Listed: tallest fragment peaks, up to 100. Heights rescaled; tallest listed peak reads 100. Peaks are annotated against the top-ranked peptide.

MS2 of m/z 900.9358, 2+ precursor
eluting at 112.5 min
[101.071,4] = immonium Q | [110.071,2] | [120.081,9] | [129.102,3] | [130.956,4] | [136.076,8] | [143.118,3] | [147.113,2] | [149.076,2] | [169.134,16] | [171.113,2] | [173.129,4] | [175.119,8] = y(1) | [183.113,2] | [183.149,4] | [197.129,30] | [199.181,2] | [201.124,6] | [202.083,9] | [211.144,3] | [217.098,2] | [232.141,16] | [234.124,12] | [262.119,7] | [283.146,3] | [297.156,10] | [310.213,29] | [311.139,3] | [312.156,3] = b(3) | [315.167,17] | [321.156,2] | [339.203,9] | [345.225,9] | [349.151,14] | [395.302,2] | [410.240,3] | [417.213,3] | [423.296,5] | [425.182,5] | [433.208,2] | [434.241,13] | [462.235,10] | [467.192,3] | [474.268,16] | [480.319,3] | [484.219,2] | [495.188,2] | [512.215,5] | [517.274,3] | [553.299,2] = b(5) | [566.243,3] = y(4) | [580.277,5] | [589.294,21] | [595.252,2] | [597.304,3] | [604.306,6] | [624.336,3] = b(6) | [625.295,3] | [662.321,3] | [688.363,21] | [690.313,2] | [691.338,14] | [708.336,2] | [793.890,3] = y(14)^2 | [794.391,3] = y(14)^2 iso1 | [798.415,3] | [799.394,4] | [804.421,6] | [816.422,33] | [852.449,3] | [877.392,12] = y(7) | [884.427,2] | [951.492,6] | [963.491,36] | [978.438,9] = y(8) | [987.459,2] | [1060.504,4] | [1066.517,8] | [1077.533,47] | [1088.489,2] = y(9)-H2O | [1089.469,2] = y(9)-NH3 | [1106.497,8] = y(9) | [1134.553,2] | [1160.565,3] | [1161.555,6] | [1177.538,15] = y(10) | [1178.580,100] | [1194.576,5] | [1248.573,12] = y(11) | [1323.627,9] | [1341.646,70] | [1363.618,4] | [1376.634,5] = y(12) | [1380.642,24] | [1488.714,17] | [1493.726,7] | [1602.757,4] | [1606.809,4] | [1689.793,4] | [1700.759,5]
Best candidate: VDPLQAAQTPVDEMMR
Assignment confidence: very likely
Other candidates: none
Modified residues: none
Monoisotopic mass: 1799.8546 Da
Precursor error: +1.4 ppm
Backbone bonds with an ion: 10 of 15
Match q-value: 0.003
Measured neutral mass: 1799.857 Da

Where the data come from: Recorded for this sample: organism: Phelipanche ramosa; material: seeds. The digesting enzyme was trypsin. Acquired on Orbitrap Exploris 240 with HCD.